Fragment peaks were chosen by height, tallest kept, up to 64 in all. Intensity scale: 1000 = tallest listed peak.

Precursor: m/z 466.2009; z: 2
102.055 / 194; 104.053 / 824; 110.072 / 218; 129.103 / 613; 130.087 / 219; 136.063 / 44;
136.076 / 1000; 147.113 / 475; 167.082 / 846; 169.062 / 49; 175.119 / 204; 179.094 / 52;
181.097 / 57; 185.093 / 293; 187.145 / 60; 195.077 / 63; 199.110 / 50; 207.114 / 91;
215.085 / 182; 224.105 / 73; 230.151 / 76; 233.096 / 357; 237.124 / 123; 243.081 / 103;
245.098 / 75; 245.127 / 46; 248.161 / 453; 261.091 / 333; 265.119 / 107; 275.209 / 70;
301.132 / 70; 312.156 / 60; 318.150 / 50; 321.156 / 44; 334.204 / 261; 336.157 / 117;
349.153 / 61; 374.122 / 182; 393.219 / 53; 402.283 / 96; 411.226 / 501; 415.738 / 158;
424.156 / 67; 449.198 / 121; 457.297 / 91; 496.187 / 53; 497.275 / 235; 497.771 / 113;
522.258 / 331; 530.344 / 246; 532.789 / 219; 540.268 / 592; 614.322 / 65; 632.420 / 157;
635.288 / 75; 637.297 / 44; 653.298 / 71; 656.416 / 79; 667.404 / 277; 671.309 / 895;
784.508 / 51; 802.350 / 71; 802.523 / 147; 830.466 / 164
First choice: EMMEYTK (99%)
Modified residues: none
Molecular formula: C39H62N8O14S2
Calculated monoisotopic mass: 930.3827 Da
Bond coverage: 6 of 6
Source protein: Flagellin (SAMN02745219_02768, A0A1M6K292)
Residues: 366-372
Neutral mass: 930.387 Da
Stretches of unproven order: none
Fragment annotation: 147.113: y1, 248.161: y2, 411.226: y3, 540.268: y4, 671.309: y5, 336.157: y5²⁺, 802.350: y6, 261.091: b2, 129.103: y1-H2O, 130.087: y1-NH3, 230.151: y2-H2O, 393.219: y3-H2O, 522.258: y4-H2O, 653.298: y5-H2O, 243.081: b2-H2O, 374.122: b3-H2O, 102.055: a1, 233.096: a2, 237.124: YT-CO internal, 265.119: YT internal, 424.156: MEY internal, 104.053: immonium M, 136.076: immonium Y
Probably co-isolated: EGTPM[Oxidation]TYAYYHQVKR, charge 4, m/z 465.73; its peaks: 175.119: y1, 402.283: y3, 530.344: y4, 667.404: y5, 830.466: y6

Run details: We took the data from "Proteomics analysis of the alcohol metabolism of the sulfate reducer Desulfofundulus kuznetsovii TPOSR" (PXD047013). The sample material stems from Desulfofundulus sp. TPOSR. Proteins were cut into peptides with trypsin. The fragmentation method was HCD, and the measurements were made on Orbitrap Exploris 480.